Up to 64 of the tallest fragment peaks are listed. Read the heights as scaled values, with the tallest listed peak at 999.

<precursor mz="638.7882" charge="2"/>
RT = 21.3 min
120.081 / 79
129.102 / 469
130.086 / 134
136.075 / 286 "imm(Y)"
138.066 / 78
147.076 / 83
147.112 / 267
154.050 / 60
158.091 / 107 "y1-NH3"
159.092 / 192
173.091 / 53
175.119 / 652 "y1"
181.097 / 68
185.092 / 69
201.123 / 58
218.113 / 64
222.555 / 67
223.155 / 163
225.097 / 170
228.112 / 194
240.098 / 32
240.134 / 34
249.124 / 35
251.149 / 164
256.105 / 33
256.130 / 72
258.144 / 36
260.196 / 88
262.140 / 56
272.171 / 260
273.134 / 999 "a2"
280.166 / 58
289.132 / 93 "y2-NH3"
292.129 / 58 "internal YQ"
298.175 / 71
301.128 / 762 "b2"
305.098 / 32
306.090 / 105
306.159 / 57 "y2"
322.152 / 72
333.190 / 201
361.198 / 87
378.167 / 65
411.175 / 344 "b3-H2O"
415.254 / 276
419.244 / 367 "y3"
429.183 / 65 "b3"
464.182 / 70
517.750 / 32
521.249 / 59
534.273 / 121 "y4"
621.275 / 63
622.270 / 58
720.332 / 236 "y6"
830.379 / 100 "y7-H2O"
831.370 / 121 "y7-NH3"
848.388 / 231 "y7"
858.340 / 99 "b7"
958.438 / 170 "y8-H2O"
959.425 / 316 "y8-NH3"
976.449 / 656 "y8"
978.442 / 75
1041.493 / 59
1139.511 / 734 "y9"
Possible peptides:
* HYQQGEDIMR | 0.99
Chemical formula: C53H81N17O18S; Precursor mass error: -3.7 ppm; Matched intensity: 60%; Cleavages seen: 8 of 9; Precursor neutral mass: 1275.562 Da

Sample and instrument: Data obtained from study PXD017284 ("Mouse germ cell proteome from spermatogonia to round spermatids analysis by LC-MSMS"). Sampled organism(s): Mus musculus. Sample conditions: material: male germ cells; time: round spermatids; fraction: fraction 1. Protein digestion was performed with trypsin. Spectra were recorded on Q Exactive HF using HCD fragmentation.